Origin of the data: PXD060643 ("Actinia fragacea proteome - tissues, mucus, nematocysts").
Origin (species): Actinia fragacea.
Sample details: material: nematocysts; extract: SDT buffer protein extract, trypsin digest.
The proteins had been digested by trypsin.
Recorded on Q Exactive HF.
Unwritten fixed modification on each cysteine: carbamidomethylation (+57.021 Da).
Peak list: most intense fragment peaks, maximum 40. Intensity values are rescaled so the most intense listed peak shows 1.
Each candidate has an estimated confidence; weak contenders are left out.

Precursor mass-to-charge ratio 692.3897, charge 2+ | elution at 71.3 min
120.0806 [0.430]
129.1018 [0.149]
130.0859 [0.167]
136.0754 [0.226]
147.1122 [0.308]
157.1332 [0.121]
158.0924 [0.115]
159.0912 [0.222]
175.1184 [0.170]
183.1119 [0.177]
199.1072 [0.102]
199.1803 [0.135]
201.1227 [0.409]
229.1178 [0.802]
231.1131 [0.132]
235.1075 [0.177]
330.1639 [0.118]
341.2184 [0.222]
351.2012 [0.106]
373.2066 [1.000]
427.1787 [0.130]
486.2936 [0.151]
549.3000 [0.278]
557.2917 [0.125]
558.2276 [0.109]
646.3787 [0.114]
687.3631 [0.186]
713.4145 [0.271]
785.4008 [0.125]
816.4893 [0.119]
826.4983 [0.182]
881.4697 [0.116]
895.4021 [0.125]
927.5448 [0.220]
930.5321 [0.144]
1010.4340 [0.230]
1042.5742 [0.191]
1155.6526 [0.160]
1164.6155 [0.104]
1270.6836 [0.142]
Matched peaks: no assignments
First choice: unidentified
Observed mass: 1382.765 Da